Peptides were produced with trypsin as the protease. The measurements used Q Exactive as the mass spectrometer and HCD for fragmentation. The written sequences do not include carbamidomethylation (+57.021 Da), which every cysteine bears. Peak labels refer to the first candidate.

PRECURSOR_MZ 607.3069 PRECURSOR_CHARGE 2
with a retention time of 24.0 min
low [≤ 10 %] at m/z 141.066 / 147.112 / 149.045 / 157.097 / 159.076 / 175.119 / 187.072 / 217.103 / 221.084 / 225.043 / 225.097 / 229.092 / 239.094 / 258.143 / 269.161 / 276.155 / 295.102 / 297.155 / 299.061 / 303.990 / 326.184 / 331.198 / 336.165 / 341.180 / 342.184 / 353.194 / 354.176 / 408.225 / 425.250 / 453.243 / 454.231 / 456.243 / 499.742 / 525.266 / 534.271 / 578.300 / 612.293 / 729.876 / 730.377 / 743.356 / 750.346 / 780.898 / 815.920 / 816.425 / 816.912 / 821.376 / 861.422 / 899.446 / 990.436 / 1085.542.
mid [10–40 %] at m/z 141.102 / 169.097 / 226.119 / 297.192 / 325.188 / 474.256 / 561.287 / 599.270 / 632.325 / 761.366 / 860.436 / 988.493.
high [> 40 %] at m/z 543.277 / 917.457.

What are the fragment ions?
147.112 = y1, 276.155 = y2, 474.256 = y4, 561.287 = y5, 632.325 = y6, 761.366 = y7, 860.436 = y8, 917.457 = y9, 988.493 = y10, 1085.542 = y11, 543.277 = y11^2, 226.119 = b3, 297.155 = b4, 354.176 = b5, 453.243 = b6, 258.143 = y2-H2O, 456.243 = y4-H2O, 743.356 = y7-H2O, 899.446 = y9-H2O, 534.271 = y11-H2O^2, 336.165 = b5-H2O, 269.161 = a4, 326.184 = a5, 425.250 = a6, 141.066 = int AS-H2O, 141.102 = int AP-CO, 157.097 = int GV, 159.076 = int AS, 169.097 = int AP, 325.188 = int PAGV, 454.231 = int PAGVE, 525.266 = int PAGVEA

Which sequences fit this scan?
GAPAGVEASPTEK (prob. 0.99)

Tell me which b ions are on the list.
b3, b4, b5 and b6.

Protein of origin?
MAP7 domain containing 2 (MAP7D2, A0AAA9SFZ5), residues 283 to 295.

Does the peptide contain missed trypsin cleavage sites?
It has none.

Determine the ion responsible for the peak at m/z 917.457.
m/z 917.457 is due to y9, that is, the last 9 residues (GVEASPTEK), charge 1+.